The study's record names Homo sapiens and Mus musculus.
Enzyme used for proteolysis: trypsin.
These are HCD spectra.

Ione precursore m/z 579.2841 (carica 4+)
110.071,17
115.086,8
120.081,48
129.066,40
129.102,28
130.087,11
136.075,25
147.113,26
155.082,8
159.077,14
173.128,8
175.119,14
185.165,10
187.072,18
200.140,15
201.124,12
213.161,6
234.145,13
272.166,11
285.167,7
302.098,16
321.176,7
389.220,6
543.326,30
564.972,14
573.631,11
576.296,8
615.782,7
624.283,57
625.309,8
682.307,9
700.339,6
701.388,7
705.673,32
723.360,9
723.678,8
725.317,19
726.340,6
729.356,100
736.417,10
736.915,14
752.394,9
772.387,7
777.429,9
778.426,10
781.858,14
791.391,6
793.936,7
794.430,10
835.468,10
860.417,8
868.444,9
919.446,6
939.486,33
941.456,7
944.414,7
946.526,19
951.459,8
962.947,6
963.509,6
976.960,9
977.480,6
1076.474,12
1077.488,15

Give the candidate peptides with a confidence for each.
GAAGRPLELSDFRMEESFSSK (confidence 99%)

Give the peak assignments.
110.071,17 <none>
115.086,8 <none>
120.081,48 <immonium F>
129.066,40 <b2>
129.102,28 <y1-H2O>
130.087,11 <y1-NH3>
136.075,25 <none>
147.113,26 <y1>
155.082,8 <none>
159.077,14 <none>
173.128,8 <internal LS-CO>
175.119,14 <none>
185.165,10 <none>
187.072,18 <none>
200.140,15 <none>
201.124,12 <internal LS>
213.161,6 <none>
234.145,13 <y2>
272.166,11 <none>
285.167,7 <internal AGR>
302.098,16 <none>
321.176,7 <y3>
389.220,6 <none>
543.326,30 <none>
564.972,14 <none>
573.631,11 <none>
576.296,8 <none>
615.782,7 <y10-NH3++>
624.283,57 <y10++>
625.309,8 <none>
682.307,9 <none>
700.339,6 <none>
701.388,7 <none>
705.673,32 <y18+++>
723.360,9 <none>
723.678,8 <none>
725.317,19 <y12++>
726.340,6 <none>
729.356,100 <y19+++>
736.417,10 <none>
736.915,14 <none>
752.394,9 <b8>
772.387,7 <none>
777.429,9 <none>
778.426,10 <none>
781.858,14 <y13++>
791.391,6 <none>
793.936,7 <none>
794.430,10 <none>
835.468,10 <none>
860.417,8 <none>
868.444,9 <none>
919.446,6 <none>
939.486,33 <none>
941.456,7 <none>
944.414,7 <y8>
946.526,19 <none>
951.459,8 <y16++>
962.947,6 <none>
963.509,6 <none>
976.960,9 <none>
977.480,6 <none>
1076.474,12 <none>
1077.488,15 <none>

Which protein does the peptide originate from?
Lamina-associated polypeptide 2, isoforms beta/gamma (TMPO, P42167, Homo sapiens), residues 369 to 389; the same sequence is also encoded elsewhere (other genes: 1).

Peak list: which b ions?
b2 and b8.